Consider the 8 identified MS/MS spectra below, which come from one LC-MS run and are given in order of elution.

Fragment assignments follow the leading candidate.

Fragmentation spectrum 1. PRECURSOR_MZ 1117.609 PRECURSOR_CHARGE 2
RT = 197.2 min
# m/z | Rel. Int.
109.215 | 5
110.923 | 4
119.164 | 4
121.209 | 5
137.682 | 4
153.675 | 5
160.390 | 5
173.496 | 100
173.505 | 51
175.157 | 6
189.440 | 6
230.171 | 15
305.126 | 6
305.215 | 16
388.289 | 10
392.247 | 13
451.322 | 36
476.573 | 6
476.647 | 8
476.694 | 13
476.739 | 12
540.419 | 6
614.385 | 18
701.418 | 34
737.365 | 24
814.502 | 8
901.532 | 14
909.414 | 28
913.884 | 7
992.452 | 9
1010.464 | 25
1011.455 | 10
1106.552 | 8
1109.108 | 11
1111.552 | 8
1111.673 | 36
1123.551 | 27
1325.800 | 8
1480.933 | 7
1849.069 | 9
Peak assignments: 451.322 = y1 +K[TMTpro] | 614.385 = y2 +Y | 701.418 = y3 +S | 814.502 = y4 +L | 901.532 = y5 +S | 1111.673 = y7 +PL | 1325.800 = y9 +TL | 392.247 = b1 +[TMTpro]-S | 737.365 = b4 +TED | 909.414 = b6 +GD | 1010.464 = b7 +T | 1123.551 = b8 +L | 992.452 = b7-H2O | 305.215 = cleaved tag
Shortlist:
* [TMTpro]-STEDGDTLPLSLSYK[TMTpro]: near certain

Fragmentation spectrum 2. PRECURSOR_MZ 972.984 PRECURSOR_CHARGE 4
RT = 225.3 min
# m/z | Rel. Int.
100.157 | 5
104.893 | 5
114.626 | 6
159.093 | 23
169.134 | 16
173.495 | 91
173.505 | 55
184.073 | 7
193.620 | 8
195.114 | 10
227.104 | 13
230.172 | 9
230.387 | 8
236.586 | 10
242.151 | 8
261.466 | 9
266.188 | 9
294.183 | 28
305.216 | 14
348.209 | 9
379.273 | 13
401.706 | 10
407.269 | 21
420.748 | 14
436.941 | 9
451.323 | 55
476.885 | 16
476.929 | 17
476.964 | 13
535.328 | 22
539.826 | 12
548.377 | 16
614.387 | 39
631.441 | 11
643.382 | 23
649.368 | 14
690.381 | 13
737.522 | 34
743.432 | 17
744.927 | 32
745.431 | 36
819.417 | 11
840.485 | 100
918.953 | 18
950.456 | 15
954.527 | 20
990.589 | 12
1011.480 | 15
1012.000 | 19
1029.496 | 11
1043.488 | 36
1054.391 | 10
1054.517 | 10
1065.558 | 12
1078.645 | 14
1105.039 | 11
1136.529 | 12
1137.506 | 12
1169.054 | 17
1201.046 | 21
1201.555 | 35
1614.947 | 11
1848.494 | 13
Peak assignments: 451.323 = y1 +K[TMTpro] | 614.387 = y2 +Y | 743.432 = y3 +E | 840.485 = y4 +P | 420.748 = y4++ | 954.527 = y5 +N | 744.927 = y10++ | 737.522 = b1 +[TMTpro]-K[TMTpro] | 1078.645 = b4 +PED | 539.826 = b4++ | 690.381 = b6++ +WD | 819.417 = b8++ +EE | 950.456 = b10++ +M[Oxidation]D | 1043.488 = b12++ +GE | 1136.529 = b13++ +W | 1201.046 = b14++ +E | 1065.558 = y6-NH3 | 294.183 = int(PPV) | 407.269 = int(PPVI) | 535.328 = int(PPVIQ) | 649.368 = int(PPVIQN) | 159.093 = imm W | 305.216 = cleaved tag | 745.431 = y10++ M+1 | 1201.555 = b14++ M+1
Shortlist:
* [TMTpro]-K[TMTpro]PEDWDEEM[Oxidation]DGEWEPPVIQNPEYK[TMTpro]: near certain

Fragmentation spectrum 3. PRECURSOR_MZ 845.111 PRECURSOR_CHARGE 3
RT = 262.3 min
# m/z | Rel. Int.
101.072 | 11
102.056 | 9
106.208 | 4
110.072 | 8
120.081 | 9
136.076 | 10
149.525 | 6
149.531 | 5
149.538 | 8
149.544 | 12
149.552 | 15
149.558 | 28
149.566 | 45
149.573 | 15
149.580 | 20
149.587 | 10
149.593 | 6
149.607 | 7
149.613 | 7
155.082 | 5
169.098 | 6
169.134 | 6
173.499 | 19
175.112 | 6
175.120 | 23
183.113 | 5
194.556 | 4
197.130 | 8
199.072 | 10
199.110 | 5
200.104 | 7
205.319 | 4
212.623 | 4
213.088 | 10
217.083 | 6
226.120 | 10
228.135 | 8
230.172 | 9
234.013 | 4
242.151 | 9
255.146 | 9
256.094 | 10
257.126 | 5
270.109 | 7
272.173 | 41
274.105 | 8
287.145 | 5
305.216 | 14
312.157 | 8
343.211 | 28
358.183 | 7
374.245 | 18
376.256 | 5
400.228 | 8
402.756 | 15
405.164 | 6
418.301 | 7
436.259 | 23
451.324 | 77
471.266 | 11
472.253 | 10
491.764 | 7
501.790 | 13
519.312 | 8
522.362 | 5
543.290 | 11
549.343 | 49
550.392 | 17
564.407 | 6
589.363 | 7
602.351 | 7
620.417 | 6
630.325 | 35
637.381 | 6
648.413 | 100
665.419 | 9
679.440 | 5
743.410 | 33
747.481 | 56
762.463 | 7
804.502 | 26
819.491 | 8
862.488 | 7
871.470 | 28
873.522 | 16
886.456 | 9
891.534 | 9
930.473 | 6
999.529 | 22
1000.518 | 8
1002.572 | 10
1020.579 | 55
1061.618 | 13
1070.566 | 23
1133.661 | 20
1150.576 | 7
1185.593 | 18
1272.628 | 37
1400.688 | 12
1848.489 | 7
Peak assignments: 175.120 = y1 +R | 272.173 = y2 +P | 343.211 = y3 +A | 472.253 = y4 +E | 543.290 = y5 +A | 630.325 = y6 +S | 743.410 = y7 +L | 871.470 = y8 +Q | 999.529 = y9 +Q | 1070.566 = y10 +A | 1185.593 = y11 +D | 1272.628 = y12 +S | 1400.688 = y13 +Q | 436.259 = b1 +[TMTpro]-M | 549.343 = b2 +L | 648.413 = b3 +V | 747.481 = b4 +V | 804.502 = b5 +G | 891.534 = b6 +S | 1020.579 = b7 +E | 1133.661 = b8 +L | 255.146 = y2-NH3 | 873.522 = b6-H2O | 1002.572 = b7-H2O | 620.417 = a3 | 169.098 = int(AP) | 199.072 = int(SE-H2O) | 200.104 = int(AQ) | 217.083 = int(SE) | 242.151 = int(LQ) | 256.094 = int(GSE-H2O) | 257.126 = int(QQ) | 274.105 = int(GSE) | 101.072 = imm Q | 102.056 = imm E | 305.216 = cleaved tag
Shortlist:
* [TMTpro]-MLVVGSELQSDAQQLSAEAPR: near certain

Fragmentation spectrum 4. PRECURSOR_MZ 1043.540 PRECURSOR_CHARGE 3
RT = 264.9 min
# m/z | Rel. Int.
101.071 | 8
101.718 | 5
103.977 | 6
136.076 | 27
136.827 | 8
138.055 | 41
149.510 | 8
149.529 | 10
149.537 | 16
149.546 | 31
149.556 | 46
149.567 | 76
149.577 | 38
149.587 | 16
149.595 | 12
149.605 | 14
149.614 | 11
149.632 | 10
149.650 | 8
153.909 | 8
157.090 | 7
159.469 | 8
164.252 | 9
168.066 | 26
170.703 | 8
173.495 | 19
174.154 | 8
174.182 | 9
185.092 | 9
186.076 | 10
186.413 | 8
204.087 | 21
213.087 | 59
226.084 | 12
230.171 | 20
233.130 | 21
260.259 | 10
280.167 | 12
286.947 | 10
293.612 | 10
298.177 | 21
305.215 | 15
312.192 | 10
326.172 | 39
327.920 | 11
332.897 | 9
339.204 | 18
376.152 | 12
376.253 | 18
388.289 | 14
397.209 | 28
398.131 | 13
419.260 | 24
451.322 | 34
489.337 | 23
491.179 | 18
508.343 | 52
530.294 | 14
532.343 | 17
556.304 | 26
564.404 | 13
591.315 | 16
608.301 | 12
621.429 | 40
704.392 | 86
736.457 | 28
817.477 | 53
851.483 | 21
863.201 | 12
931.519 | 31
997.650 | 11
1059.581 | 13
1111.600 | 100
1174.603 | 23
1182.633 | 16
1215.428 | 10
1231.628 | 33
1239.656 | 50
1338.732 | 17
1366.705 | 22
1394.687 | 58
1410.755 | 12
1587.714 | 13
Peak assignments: 451.322 = y1 +K[TMTpro] | 508.343 = y2 +G | 621.429 = y3 +L | 736.457 = y4 +D | 851.483 = y5 +D | 1111.600 = y7 +PY | 556.304 = y7++ | 1182.633 = y8 +A | 1239.656 = y9 +G | 1338.732 = y10 +V | 419.260 = b1 +[TMTpro]-N | 532.343 = b2 +I | 704.392 = b4 +GD | 817.477 = b5 +I | 931.519 = b6 +N | 1059.581 = b7 +Q | 1174.603 = b8 +D | 1231.628 = b9 +G | 1394.687 = b10 +Y | 1366.705 = a10 | 185.092 = int(PD-CO) | 213.087 = int(PD) | 326.172 = int(PDI) | 376.152 = int(YPD) | 397.209 = int(PDIA) | 491.179 = int(PYDD) | 101.071 = imm Q | 136.076 = imm Y | 305.215 = cleaved tag
Shortlist:
* [TMTpro]-NIGDINQDGYPDIAVGAPYDDLGK[TMTpro]: near certain

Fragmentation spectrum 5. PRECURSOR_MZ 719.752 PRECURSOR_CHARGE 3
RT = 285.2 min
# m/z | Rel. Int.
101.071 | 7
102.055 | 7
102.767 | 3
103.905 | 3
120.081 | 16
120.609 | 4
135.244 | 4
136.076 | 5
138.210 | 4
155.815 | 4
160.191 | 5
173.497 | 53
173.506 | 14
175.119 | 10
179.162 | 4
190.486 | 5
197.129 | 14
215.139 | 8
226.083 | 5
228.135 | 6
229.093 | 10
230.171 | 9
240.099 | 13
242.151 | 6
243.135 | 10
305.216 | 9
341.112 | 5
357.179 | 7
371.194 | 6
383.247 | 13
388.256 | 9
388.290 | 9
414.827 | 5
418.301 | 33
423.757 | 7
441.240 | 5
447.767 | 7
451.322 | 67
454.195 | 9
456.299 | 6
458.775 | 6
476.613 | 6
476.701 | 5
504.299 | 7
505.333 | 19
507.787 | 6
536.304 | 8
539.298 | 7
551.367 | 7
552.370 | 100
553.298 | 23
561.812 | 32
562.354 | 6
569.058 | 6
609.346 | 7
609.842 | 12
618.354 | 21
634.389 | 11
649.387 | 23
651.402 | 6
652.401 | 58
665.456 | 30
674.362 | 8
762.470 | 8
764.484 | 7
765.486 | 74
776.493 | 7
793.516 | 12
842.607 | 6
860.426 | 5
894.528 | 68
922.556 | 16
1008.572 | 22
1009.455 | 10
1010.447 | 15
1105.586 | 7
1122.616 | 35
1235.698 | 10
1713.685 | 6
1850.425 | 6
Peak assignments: 451.322 = y1 +K[TMTpro] | 552.370 = y2 +T | 665.456 = y3 +L | 793.516 = y4 +Q | 922.556 = y5 +E | 418.301 = b1 +[TMTpro]-I | 505.333 = b2 +S | 652.401 = b3 +F | 765.486 = b4 +L | 894.528 = b5 +E | 1008.572 = b6 +N | 1122.616 = b7 +N | 1235.698 = b8 +L | 776.493 = y4-NH3 | 388.256 = y4-H2O++ | 634.389 = b3-H2O | 1105.586 = b7-NH3 | 197.129 = int(LT-H2O) | 215.139 = int(LT) | 228.135 = int(NL) | 229.093 = int(NN) | 242.151 = int(QL) | 243.135 = int(LE) | 357.179 = int(LEN) | 371.194 = int(LEQ) | 101.071 = imm Q | 102.055 = imm E | 120.081 = imm F | 305.216 = cleaved tag
Shortlist:
* [TMTpro]-ISFLENNLEQLTK[TMTpro]: near certain

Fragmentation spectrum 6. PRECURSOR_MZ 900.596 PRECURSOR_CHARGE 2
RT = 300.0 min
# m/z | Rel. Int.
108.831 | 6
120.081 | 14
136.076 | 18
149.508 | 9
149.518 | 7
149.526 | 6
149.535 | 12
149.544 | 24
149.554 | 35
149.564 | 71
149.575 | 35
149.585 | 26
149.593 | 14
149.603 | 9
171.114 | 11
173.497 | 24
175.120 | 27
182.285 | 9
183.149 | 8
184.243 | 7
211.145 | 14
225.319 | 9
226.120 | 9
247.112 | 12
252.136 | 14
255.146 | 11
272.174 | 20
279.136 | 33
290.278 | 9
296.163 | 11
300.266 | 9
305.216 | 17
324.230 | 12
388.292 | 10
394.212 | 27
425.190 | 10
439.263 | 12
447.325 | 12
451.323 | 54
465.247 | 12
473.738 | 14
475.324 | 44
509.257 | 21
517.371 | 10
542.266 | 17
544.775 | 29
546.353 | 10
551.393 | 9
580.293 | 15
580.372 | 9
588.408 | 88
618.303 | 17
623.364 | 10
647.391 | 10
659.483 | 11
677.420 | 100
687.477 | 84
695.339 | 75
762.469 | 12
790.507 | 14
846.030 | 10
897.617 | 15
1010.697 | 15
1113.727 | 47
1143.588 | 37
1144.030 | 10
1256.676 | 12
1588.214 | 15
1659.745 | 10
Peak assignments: 451.323 = y1 +K[TMTpro] | 580.372 = y2 +E | 677.420 = y3 +P | 790.507 = y4 +L | 1113.727 = y7 +PIL | 475.324 = b2 +[TMTpro]-GL | 588.408 = b3 +L | 687.477 = b4 +V | 897.617 = b6 +PI | 1010.697 = b7 +L | 447.325 = a2 | 659.483 = a4 | 324.230 = int(PIL) | 305.216 = cleaved tag
Shortlist:
* [TMTpro]-GLLVPILLPEK[TMTpro]: near certain

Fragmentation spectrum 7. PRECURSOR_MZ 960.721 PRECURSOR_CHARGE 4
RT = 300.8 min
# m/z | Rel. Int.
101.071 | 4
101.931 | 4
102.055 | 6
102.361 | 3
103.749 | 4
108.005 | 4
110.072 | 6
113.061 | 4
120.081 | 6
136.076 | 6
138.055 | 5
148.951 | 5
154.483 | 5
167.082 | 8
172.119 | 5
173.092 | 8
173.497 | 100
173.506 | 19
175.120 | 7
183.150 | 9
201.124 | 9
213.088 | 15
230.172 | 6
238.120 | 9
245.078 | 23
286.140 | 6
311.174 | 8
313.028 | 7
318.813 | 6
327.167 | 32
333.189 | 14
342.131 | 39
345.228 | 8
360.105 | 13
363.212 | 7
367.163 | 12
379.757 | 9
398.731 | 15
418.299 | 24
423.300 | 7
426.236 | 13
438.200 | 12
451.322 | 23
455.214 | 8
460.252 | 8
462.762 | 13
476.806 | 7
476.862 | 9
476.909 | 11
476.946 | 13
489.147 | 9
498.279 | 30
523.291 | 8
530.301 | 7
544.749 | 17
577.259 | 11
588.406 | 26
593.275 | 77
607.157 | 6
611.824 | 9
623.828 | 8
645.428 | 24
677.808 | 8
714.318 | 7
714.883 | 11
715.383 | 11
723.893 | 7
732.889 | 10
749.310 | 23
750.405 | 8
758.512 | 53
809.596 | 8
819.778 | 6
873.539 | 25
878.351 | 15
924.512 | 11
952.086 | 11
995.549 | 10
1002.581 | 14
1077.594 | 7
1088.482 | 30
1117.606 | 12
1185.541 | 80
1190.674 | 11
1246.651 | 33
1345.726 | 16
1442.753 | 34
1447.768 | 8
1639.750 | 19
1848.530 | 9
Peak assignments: 175.120 = y1 +R | 333.189 = y3 +AS | 577.259 = y5 +ED | 749.310 = y7 +GD | 878.351 = y8 +E | 1088.482 = y10 +PL | 544.749 = y10++ | 1185.541 = y11 +P | 593.275 = y11++ | 1639.750 = y15 | 418.299 = b1 +[TMTpro]-L | 588.406 = b3 +GL | 645.428 = b4 +G | 758.512 = b5 +I | 873.539 = b6 +D | 1002.581 = b7 +E | 1117.606 = b8 +D | 1246.651 = b9 +E | 1345.726 = b10 +V | 286.140 = int(GID) | 327.167 = int(PSAA) | 342.131 = int(PDE) | 360.105 = int(DED) | 426.236 = int(PSAAV) | 455.214 = int(PDEI) | 489.147 = int(DEDE) | 523.291 = int(PSAAVP) | 102.055 = imm E
Shortlist:
* [TMTpro]-LGLGIDEDEVTAEEPSAAVPDEIPPLEGDEDASR: near certain

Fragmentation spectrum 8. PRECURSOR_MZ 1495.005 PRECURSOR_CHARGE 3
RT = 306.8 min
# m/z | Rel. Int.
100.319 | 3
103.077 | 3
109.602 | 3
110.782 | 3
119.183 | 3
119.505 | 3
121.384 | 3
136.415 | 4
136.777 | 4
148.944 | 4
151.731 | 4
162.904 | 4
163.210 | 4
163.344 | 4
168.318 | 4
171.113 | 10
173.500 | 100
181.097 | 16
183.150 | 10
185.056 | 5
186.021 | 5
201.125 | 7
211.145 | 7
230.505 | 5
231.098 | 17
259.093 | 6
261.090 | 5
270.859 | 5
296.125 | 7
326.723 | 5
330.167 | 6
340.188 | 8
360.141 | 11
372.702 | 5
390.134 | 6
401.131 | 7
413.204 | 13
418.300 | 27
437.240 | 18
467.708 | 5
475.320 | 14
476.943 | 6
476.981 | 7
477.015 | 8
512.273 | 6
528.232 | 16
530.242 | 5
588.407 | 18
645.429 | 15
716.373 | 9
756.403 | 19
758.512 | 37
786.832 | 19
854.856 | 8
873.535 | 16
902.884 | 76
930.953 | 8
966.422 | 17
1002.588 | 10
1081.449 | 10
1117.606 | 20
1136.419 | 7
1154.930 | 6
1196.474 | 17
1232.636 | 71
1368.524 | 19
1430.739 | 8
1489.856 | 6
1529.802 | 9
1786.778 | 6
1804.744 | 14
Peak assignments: 966.422 = y8 | 1081.449 = y9 +D | 1196.474 = y10 +D | 1368.524 = y12 +GD | 1804.744 = y16 | 902.884 = y16++ | 418.300 = b1 +[TMTpro]-L | 475.320 = b2 +G | 588.407 = b3 +L | 645.429 = b4 +G | 758.512 = b5 +I | 873.535 = b6 +D | 1002.588 = b7 +E | 1117.606 = b8 +D | 1232.636 = b9 +D | 1430.739 = b11 +PT | 1529.802 = b12 +V | 171.113 = int(GL) | 183.150 = int(PL-CO) | 201.125 = int(TV) | 211.145 = int(PL) | 231.098 = int(TE) | 259.093 = int(EE) | 261.090 = int(EM) | 330.167 = int(VTE) | 340.188 = int(PLE) | 360.141 = int(TEE) | 390.134 = int(EEM) | 413.204 = int(DPTV) | 437.240 = int(PPLE) | 528.232 = int(PTVDD)
Shortlist:
* [TMTpro]-LGLGIDEDDPTVDDTSAAVTEEMPPLEGDDDTSRMEEVD: very likely

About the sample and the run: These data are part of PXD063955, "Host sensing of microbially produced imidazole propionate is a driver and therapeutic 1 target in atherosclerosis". Sample origin: Mus musculus. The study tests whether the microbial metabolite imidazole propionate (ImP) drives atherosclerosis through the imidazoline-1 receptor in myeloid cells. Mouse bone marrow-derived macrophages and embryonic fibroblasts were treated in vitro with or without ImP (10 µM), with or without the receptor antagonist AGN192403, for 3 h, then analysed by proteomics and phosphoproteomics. The protein sample was treated with trypsin for digestion. MS/MS on Orbitrap Fusion, fragmentation by HCD.